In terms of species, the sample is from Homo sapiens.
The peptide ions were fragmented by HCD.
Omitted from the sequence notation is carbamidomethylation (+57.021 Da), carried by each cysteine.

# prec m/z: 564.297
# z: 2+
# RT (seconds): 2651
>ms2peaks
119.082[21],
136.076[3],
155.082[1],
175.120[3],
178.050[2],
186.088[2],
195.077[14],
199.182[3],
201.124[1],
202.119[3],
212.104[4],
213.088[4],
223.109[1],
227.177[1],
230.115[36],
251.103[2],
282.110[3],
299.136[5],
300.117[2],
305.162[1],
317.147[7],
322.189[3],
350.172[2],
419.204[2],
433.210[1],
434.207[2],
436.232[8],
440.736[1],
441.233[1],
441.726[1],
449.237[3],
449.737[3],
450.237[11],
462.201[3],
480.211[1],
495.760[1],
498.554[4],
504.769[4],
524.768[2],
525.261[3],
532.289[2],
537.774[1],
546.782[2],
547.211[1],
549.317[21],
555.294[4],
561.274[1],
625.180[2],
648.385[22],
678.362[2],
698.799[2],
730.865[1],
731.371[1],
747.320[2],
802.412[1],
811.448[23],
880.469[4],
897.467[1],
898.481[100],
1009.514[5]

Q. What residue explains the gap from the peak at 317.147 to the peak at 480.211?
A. Between the peaks lies a gap of 163.064, matching tyrosine (Y), for which the residue mass is 163.063.

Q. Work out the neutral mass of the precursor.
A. In daltons, 1126.579, from (m/z − 1.00728) × 2.

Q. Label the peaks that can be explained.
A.
m/z 136.08: Imm-Y
m/z 175.12: y1
m/z 202.12: a2
m/z 212.10: b2-H2O
m/z 213.09: b2-NH3
m/z 223.11: internal SY-CO
m/z 230.12: b2
m/z 251.10: internal SY
m/z 299.14: b3-H2O
m/z 300.12: b3-NH3
m/z 305.16: y2-NH3
m/z 317.15: b3
m/z 322.19: y2
m/z 350.17: internal SYV
m/z 419.20: y3-NH3
m/z 436.23: y3
m/z 440.74: y7-H2O²⁺
m/z 441.23: y7-NH3²⁺
m/z 462.20: b4-H2O
m/z 480.21: b4
m/z 504.77: y8-H2O²⁺
m/z 532.29: y4-NH3
m/z 549.32: y4
m/z 555.29: precursor-H2O²⁺
m/z 561.27: b5-H2O
m/z 648.39: y5
m/z 811.45: y6
m/z 880.47: y7-H2O
m/z 898.48: y7
m/z 1009.51: y8-NH3

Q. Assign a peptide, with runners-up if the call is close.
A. TQSYVLNFR
Estimated confidence: confident

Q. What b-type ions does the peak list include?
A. b2, b3 and b4.

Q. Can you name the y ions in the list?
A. y1, y2, y3, y4, y5, y6 and y7.